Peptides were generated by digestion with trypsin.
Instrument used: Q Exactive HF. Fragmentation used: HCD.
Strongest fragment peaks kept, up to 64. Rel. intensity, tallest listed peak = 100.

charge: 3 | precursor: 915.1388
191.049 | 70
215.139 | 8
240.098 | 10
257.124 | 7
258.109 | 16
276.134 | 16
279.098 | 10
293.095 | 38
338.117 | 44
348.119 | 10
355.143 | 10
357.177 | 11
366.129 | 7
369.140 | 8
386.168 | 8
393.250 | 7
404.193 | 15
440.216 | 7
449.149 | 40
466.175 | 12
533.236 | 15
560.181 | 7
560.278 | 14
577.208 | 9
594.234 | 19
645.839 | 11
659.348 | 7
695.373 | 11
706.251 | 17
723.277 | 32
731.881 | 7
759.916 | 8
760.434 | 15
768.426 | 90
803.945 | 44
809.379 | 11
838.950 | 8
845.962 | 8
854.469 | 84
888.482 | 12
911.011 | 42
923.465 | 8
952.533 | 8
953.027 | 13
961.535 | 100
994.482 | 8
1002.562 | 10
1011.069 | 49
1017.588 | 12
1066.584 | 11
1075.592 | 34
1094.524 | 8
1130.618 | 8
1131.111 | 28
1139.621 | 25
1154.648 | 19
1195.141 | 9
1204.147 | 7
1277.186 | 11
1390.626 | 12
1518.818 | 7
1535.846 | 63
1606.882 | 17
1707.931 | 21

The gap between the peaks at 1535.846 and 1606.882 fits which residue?
The observed gap, 71.036, agrees with the residue mass of alanine (A), 71.037.

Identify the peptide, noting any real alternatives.
[Carbamyl]-M[Oxidation]FQQEVTITAPNGLHTRPAAQFVK (fairly high)

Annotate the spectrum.
b1 191.049, TI internal 215.139, QE-H2O internal 240.098, QQ internal 257.124, QE internal 258.109, FQ internal 276.134, b2 338.117, QEV internal 357.177, QQE internal 386.168, y3 393.250, FQQ internal 404.193, b3-NH3 449.149, b3 466.175, FQQE internal 533.236, b4-NH3 577.208, b4 594.234, b5-NH3 706.251, b5 723.277, y14-NH3²⁺ 759.916, y7 760.434, y14²⁺ 768.426, y15²⁺ 803.945, y16-NH3²⁺ 845.962, y16²⁺ 854.469, y17²⁺ 911.011, y18-H2O²⁺ 952.533, y18-NH3²⁺ 953.027, y18²⁺ 961.535, y19-NH3²⁺ 1002.562, y19²⁺ 1011.069, y9 1017.588, y20-H2O²⁺ 1066.584, y20²⁺ 1075.592, y21-H2O²⁺ 1130.618, y21-NH3²⁺ 1131.111, y21²⁺ 1139.621, y10 1154.648, y22-NH3²⁺ 1195.141, y23²⁺ 1277.186, y14-NH3 1518.818, y14 1535.846, y15 1606.882, y16 1707.931

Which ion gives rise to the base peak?
m/z 961.535 is assigned as y18²⁺, that is, the last 18 residues (TITAPNGLHTRPAAQFVK), charge 2+.

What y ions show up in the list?
y3, y7, y9, y10, y14, y15, y16, y17, y18, y19, y20, y21 and y23.

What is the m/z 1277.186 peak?
The peak at m/z 1277.186 comes from y23²⁺, that is, the last 23 residues (FQQEVTITAPNGLHTRPAAQFVK), charge 2+.